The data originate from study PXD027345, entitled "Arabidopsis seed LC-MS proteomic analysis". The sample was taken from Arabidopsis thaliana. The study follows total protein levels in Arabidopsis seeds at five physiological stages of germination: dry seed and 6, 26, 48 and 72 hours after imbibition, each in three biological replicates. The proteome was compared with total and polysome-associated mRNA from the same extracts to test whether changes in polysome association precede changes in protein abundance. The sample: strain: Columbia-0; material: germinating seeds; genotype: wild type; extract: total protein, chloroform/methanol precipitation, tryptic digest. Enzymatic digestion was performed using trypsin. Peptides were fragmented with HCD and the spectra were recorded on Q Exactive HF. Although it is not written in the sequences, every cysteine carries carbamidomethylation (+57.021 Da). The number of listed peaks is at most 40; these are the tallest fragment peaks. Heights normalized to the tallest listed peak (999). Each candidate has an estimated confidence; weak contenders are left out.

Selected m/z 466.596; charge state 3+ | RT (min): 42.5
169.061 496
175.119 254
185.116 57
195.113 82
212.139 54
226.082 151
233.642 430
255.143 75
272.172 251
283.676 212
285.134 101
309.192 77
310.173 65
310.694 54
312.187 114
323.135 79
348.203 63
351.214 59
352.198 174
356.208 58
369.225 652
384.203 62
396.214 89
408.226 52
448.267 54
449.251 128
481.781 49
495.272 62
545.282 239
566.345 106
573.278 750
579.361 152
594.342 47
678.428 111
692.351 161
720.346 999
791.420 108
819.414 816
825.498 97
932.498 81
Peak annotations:
b7+: 720.346
b8+: 819.414
b6+: 573.278
y3+: 369.225
b2+: 169.061
y4++: 233.642
y1+: 175.119
y2+: 272.172
a6+: 545.282
y3-NH3+: 352.198
a7+: 692.351
y5+: 579.361
b3+: 226.082
y4-NH3+: 449.251
y6+: 678.428
a8+: 791.420
internal-HF: 285.134
y7+: 825.498
internal-PP: 195.113
b9+: 932.498
b4+: 323.135
y2-NH3+: 255.143
internal-PLH: 348.203
internal-HFV: 384.203
internal-PLHF: 495.272
y3-H2O+: 351.214
y3++: 185.116
y4-H2O+: 448.267
y8++: 481.781
internal-PLHFV: 594.342
Possible peptides:
#1 AN[Ammonia-loss]GPLHFVIPPPR	moderate, 70%
#2 anything else	very low, 30%